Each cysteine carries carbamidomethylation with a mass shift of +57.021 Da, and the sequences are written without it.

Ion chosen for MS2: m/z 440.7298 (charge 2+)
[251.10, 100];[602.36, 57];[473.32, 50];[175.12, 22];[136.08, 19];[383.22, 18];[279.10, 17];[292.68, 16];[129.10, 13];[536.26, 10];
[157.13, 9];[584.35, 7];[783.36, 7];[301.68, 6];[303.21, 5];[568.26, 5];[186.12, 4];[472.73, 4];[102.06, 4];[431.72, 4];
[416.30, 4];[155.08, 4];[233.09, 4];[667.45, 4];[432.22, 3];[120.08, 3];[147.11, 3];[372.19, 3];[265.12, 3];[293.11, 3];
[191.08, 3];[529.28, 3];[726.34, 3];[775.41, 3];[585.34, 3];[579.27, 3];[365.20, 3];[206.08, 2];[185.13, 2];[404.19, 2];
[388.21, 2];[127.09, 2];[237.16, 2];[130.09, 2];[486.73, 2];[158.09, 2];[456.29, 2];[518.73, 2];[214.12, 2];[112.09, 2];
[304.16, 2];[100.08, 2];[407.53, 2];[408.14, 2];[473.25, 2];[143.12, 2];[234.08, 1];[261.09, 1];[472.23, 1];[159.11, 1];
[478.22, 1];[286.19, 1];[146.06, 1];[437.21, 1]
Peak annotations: 175.12 [y1]; 303.21 [y2]; 416.30 [y3]; 473.32 [y4]; 237.16 [y4++]; 602.36 [y5]; 301.68 [y5++]; 383.22 [y6++]; 279.10 [b2]; 408.14 [b3]; 158.09 [y1-NH3]; 286.19 [y2-NH3]; 456.29 [y4-NH3]; 584.35 [y5-H2O]; 585.34 [y5-NH3]; 292.68 [y5-H2O++]; 261.09 [b2-H2O]; 251.10 [a2]; 431.72 [prec-H2O++]; 432.22 [prec-NH3++]; 265.12 [internal-YE-CO]; 293.11 [internal-YE]; 102.06 [imm E]; 112.09 [imm R-NH3]; 136.08 [imm Y]
Leading candidate: DYEGLKR
Certainty: 99%
Modified residues: none | Theoretical neutral mass: 879.4450 Da | Error: +0.0 ppm | Intensity explained: 74% | Bonds covered: 6 of 6 | Protein match: valine--tRNA ligase (AXG93_1390s1080, A0A176W9S8) | Species: Marchantia polymorpha | Order not shown by the fragments: none

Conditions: Source organism: Marchantia polymorpha. Sample conditions: run type: fraction series; material: thallus with rhizoids; pooled conditions: Tak-1, Tak-2, Mpfer-1, Mpmri-1; extract: strong cation exchange fractionation; fraction: SCX fraction 7. Peptides were generated by digestion with trypsin. Instrument: Q Exactive Plus, HCD.